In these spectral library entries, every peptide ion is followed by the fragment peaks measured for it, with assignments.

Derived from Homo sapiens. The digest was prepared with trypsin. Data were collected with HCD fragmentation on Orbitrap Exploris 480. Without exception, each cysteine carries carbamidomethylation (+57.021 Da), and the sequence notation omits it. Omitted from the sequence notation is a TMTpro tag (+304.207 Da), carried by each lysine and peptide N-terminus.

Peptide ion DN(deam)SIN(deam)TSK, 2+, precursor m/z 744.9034
1333.682, 51
1332.678, 42
1331.677, 29
1328.667, 23
1327.665, 17
1315.668, 13
1311.651, 11
1310.664, 10
1268.637, 17
1267.629, 10
1263.613, 17
1069.573, 31 y7
992.473, 15
954.539, 49 y6
954.457, 9
951.457, 13 b6
867.512, 9 y5
850.409, 86 b5
754.426, 77 y4
753.394, 9
735.899, 10 precursor-H2O^2
735.384, 31 b4
712.880, 41
712.380, 11
707.389, 20 a4
639.399, 100 y3
622.299, 44 b3
538.353, 14 y2
535.267, 74 b2
451.319, 33 y1
420.241, 49 b1
388.287, 11
331.209, 18
323.225, 19
305.214, 24 whole tag
233.180, 13
230.170, 50
175.119, 23
171.076, 12
110.071, 14
Confidence: very strong

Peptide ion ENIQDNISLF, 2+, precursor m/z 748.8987
1341.719, 11
1336.703, 11
1200.616, 12 b8-H2O
1018.511, 55 b6
995.540, 8
990.518, 7 a6
904.468, 40 b5
882.458, 7
838.498, 11
789.441, 44 b4
761.446, 8 a4
682.374, 10
679.331, 13
661.383, 98 b3
645.413, 11
636.404, 9
633.388, 28 a3
592.297, 14
566.299, 11
548.299, 100 b2
451.319, 31
434.256, 29 b1
388.287, 10
331.195, 15
323.225, 18
308.685, 13
305.214, 27 whole tag
279.170, 11 y2
244.092, 11 internal-QD
230.170, 14
230.076, 9 internal-DN
201.123, 21 internal-IS
183.113, 8 internal-IS-H2O
175.119, 20
173.128, 46 internal-IS-CO
166.086, 12 y1
159.091, 9
136.075, 10
120.081, 42 imm. F
110.071, 15
Confidence: very strong

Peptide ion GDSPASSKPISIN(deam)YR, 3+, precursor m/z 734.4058
1708.896, 2
1703.883, 3
1312.760, 2
1183.629, 3
1023.545, 9
1023.044, 7
1021.035, 12
1020.534, 4
977.521, 4
932.516, 18 b13^2
906.444, 3 b7
863.459, 8 y7
862.973, 8 y13^2
819.410, 2 b6
818.460, 3 b11^2
732.384, 3 b5
670.369, 6
669.877, 10 b8^2
660.871, 3 b8-H2O^2
655.881, 3
566.344, 3
564.294, 7 b3
477.261, 11 b2
453.208, 9 y3
451.318, 6
436.181, 2 y3-NH3
404.282, 3
388.287, 4
338.181, 100 y2
323.224, 9
321.155, 3 y2-NH3
305.214, 9 whole tag
233.180, 5
230.170, 9
175.118, 15 y1
171.076, 2
158.092, 3 y1-NH3
136.075, 4 imm. Y
120.081, 3
110.071, 4
Confidence: very strong

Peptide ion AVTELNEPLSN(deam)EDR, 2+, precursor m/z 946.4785
1736.838, 30
1735.818, 21
1734.827, 18
1731.808, 26
1730.819, 19
1516.706, 12 y13
1473.771, 15 b11
1417.633, 10 y12
1187.548, 14 y10
1074.463, 11 y9
1061.576, 34 b7
932.530, 20 b6
875.495, 30
857.488, 21
831.383, 60 y7
818.491, 20 b5
774.446, 18
746.451, 10
705.410, 26 b4
675.378, 9
621.245, 9 y5
578.328, 55
576.365, 10 b3
534.214, 22 y4
488.209, 10
475.318, 15 b2
465.244, 40
451.319, 10
419.188, 100 y3
376.251, 33 b1
348.256, 10 a1
323.224, 15
305.213, 16 whole tag
290.145, 16 y2
233.179, 9
230.170, 21
204.086, 13
175.118, 49 y1
168.065, 12
138.055, 50
Confidence: very strong